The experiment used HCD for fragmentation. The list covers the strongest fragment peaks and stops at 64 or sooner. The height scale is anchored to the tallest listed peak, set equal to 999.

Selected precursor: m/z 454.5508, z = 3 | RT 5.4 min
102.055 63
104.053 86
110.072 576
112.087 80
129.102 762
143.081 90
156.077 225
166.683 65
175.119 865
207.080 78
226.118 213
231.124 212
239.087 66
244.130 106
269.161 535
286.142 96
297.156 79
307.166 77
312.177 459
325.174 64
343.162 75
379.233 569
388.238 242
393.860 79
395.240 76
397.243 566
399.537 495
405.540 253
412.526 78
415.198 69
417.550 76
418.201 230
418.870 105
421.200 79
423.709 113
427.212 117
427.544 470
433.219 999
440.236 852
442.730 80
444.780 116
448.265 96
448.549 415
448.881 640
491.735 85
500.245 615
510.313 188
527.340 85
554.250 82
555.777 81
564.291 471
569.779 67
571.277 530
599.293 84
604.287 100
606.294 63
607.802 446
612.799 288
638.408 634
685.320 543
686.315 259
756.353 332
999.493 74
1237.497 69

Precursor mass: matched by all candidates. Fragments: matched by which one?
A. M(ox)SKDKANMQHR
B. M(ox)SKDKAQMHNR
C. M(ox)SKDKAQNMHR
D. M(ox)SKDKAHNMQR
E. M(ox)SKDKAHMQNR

Option A. In terms of matched b and y ions, the counts are 13 for A, 10 for B, 11 for C, 10 for D and 10 for E.

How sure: confident, 99%
Interpreted peaks: 104.05 is immonium M, 110.07 is immonium H, 112.09 is immonium R-17, 175.12 is y1, 207.08 is a2, 244.13 is int KD, 286.14 is y4^2, 312.18 is y2, 343.16 is y5^2, 405.54 is y10^3, 433.22 is parent-64^3, 440.24 is y3, 442.73 is y7^2, 448.55 is parent-18^3, 448.88 is parent-17^3, 491.74 is y8-17^2, 500.25 is y8^2, 554.25 is y4-17, 555.78 is y9-17^2, 564.29 is y9^2, 571.28 is y4, 599.29 is y10-17^2, 606.29 is b5, 607.80 is y10^2, 685.32 is y5, 756.35 is y6